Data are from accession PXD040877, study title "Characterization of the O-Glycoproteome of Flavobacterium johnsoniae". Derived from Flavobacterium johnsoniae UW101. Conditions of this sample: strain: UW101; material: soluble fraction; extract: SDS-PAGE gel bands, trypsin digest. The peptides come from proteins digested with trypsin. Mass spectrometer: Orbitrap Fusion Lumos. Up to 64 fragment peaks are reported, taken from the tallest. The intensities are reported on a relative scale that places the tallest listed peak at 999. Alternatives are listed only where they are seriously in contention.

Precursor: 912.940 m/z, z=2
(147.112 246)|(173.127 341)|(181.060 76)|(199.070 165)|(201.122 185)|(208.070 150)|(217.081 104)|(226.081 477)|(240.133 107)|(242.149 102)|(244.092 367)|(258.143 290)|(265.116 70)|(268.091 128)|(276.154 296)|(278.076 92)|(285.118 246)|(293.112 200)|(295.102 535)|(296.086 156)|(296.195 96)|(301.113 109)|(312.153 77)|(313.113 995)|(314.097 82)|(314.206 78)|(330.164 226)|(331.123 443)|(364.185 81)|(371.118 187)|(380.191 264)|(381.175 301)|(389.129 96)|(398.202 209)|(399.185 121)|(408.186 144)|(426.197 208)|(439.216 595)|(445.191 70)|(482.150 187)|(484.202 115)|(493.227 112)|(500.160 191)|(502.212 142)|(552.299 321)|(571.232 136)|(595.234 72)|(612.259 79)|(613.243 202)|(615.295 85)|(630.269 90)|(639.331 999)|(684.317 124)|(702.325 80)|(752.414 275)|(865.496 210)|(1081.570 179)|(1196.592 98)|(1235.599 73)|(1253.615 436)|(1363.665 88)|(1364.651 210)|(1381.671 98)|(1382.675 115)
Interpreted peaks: 147.112 y1 +K, 276.154 y2 +E, 439.216 y3 +Y, 552.299 y4 +L, 639.331 y5 +S, 752.414 y6 +I, 865.496 y7 +L, 1081.570 y9 +SE, 1196.592 y10 +D, 1253.615 y11 +G, 1381.671 y12 +Q, 244.092 b2 +EN, 331.123 b3 +S, 258.143 y2-H2O, 1235.599 y11-H2O, 1363.665 y12-H2O, 1364.651 y12-NH3, 226.081 b2-H2O, 313.113 b3-H2O, 314.097 b3-NH3, 426.197 b4-H2O, 612.259 b6-NH3, 173.127 internal-SL-CO, 199.070 internal-SE-H2O, 201.122 internal-SL, 217.081 internal-SE, 242.149 internal-LQ, 265.116 internal-YE-CO, 293.112 internal-YE, 296.195 internal-LIS-H2O, 301.113 internal-QGD, 312.153 internal-SEL-H2O, 314.206 internal-LIS, 330.164 internal-SEL, 364.185 internal-SLY, 389.129 internal-GDSE, 445.191 internal-DSEL, 493.227 internal-SLYE, 1382.675 y12 isotope
Top candidate: ENSLQGDSELISLYEK (confidence 99%)
PTMs: none
Chemical formula: C78H125N19O31
Calculated monoisotopic mass: 1823.8789 Da
Matched intensity: 69%
Bond coverage: 13 of 15
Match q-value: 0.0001
Protein's organism: Flavobacterium johnsoniae
Measured neutral mass: 1823.865 Da